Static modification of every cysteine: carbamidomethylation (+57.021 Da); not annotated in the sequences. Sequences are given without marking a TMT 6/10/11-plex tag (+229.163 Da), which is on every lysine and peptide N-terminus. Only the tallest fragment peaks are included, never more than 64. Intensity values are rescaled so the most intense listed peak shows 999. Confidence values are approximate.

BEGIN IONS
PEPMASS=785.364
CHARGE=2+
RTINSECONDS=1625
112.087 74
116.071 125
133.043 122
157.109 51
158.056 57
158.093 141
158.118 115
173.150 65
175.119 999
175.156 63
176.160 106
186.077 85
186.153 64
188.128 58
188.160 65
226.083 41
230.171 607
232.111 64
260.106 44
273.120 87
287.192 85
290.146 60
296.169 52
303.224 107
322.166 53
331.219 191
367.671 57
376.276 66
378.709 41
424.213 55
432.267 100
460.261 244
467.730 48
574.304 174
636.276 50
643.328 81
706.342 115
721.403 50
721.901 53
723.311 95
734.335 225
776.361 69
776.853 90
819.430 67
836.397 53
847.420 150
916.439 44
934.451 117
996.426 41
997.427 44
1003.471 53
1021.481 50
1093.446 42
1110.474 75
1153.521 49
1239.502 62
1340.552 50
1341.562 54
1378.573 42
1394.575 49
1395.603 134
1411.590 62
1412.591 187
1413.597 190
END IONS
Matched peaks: 175.119 [y1], 290.146 [y2], 636.276 [y5], 723.311 [y6], 836.397 [y7], 996.426 [y8], 1110.474 [y9], 1239.502 [y10], 331.219 [b1], 460.261 [b2], 574.304 [b3], 734.335 [b4], 847.420 [b5], 934.451 [b6], 1021.481 [b7], 1395.603 [b10], 157.109 [y1-H2O], 158.093 [y1-NH3], 273.120 [y2-NH3], 1093.446 [y9-NH3], 916.439 [b6-H2O], 1003.471 [b7-H2O], 1378.573 [b10-NH3], 303.224 [a1], 432.267 [a2], 706.342 [a4], 819.430 [a5], 776.361 [prec-H2O++], 776.853 [prec-NH3++], 232.111 [internal CV-CO], 260.106 [internal CV], 112.087 [imm R-NH3], 133.043 [imm C(cam)], 230.171 [intact tag], 997.427 [y8 13C]
Sequences that fit:
1) TENCLSSCVDR [very high, 99%]
Calculated monoisotopic mass: 1568.7126 Da
Species: Mus musculus
Measured neutral mass: 1568.713 Da

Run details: Sample organism: Mus musculus. Sample conditions: strain: C57BL/6 background; material: tibialis anterior muscle; health: mixed: healthy and Duchenne muscular dystrophy models; time: 16 weeks of age; multiplexed genotypes: wild type, mdx, mdx52 (3 mice each); fraction: IEF fraction 36. The proteins were cleaved with trypsin. The spectra come from Q Exactive, and fragmentation was by HCD.